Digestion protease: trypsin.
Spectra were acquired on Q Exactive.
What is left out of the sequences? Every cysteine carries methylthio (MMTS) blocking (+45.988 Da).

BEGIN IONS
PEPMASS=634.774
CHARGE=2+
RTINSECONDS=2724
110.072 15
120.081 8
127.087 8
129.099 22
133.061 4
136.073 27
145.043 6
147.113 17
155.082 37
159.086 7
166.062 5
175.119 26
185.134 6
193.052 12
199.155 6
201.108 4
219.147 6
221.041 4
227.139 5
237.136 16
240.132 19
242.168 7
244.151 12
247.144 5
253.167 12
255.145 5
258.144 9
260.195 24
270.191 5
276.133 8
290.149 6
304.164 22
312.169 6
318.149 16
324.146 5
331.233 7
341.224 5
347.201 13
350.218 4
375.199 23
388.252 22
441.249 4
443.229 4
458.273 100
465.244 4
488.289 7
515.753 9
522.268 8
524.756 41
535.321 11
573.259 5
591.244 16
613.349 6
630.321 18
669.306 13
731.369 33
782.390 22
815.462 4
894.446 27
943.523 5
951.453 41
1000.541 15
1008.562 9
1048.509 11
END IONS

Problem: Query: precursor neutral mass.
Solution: Applying (m/z − 1.00728) × 2 yields 1267.533 Da.

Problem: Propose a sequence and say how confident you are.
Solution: CAPGYTGDPSVR
Assignment confidence: 99%

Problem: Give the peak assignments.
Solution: y1 = 175.119, b2 = 221.041, y4-NH3 = 441.249, y4 = 458.273, y10-H2O++ = 515.753, y10++ = 524.756, int(PGYTGD) = 591.244, y6 = 630.321, y7 = 731.369, y9 = 951.453, y10 = 1048.509

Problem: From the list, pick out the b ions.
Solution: b2.

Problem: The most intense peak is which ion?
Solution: The signal at m/z 458.273 corresponds to y4, namely the last 4 residues (PSVR), charge 1+.

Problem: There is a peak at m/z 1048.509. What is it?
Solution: The ion y10 gives the peak at m/z 1048.509; it corresponds to the last 10 residues (PGYTGDPSVR), charge 1+.

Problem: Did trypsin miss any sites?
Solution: Count: 0.